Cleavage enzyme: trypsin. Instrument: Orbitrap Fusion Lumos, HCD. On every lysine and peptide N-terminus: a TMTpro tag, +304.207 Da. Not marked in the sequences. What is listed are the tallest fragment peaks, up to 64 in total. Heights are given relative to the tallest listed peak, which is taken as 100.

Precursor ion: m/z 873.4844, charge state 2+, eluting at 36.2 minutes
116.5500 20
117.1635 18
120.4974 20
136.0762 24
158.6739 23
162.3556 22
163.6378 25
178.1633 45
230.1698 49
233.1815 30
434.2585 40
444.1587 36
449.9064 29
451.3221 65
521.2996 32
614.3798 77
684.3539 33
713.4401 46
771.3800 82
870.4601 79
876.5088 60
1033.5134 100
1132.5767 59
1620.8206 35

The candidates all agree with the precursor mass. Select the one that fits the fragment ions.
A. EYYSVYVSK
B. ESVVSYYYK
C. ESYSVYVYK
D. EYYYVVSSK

Best fit: C
Count the b and y ions that match: 2 for A, 4 for B, 10 for C and 2 for D.

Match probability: 99%
Identified fragments:
- 136.08: imm. Y
- 434.26: b1+
- 451.32: y1+
- 614.38: y2+
- 684.35: b3+
- 713.44: y3+
- 771.38: b4+
- 870.46: b5+
- 876.51: y4+
- 1033.51: b6+
- 1132.58: b7+